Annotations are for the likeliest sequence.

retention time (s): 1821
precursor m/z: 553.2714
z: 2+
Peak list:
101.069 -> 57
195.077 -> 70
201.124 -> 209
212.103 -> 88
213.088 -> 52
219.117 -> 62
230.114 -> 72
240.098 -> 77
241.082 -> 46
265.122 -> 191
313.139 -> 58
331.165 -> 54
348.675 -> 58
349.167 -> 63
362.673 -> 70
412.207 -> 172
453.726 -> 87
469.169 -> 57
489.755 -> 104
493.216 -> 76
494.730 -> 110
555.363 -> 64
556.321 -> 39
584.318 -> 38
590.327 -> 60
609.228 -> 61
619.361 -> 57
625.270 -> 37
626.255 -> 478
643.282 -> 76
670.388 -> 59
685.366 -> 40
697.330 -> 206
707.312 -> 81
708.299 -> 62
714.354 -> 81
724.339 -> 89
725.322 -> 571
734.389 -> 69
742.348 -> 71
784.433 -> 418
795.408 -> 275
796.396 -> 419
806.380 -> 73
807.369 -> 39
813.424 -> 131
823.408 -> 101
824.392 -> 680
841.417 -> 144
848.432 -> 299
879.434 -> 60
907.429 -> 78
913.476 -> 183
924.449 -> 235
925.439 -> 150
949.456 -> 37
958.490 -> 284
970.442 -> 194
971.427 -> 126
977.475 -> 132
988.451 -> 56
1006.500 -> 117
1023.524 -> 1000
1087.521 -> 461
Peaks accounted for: {"y2+": 265.12, "y5+": 619.36, "y6+": 734.39, "y7+": 848.43, "y8+": 977.48, "b5+": 643.28, "b6+": 742.35, "b7+": 841.42, "b8+": 988.45, "b8++": 494.73, "y2-CH4SO+": 201.12, "y5-CH4SO+": 555.36, "y6-CH4SO+": 670.39, "y7-CH4SO+": 784.43, "y8-CH4SO+": 913.48, "b2-H2O+": 240.10, "b2-NH3+": 241.08, "b4-H2O+": 469.17, "b5-H2O+": 625.27, "b5-NH3+": 626.26, "b5-H2O++": 313.14, "b6-H2O+": 724.34, "b6-NH3+": 725.32, "b6-H2O++": 362.67, "b7-H2O+": 823.41, "b7-NH3+": 824.39, "b7-H2O++": 412.21, "b8-CH4SO+": 924.45, "b8-H2O+": 970.44, "b8-NH3+": 971.43, "a2+": 230.11, "a6+": 714.35, "a7+": 813.42}
Proposed peptides:
  QENDRVVM(ox)V, confident, 99%
Theoretical neutral mass: 1104.5234 Da
Matched intensity: 55%
Backbone bonds with an ion: 8 of 8
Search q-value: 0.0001
Protein match: Tight junction protein 2 (TJP2, Q9UDY2)
Residues: 80-88
Species: Homo sapiens
Order not shown by the fragments: none

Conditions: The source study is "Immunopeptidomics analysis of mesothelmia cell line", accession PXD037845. The sample was obtained from Homo sapiens. The peptides under study were measured in the absence of a protease digestion step. The experiment used Orbitrap Fusion as its mass spectrometer.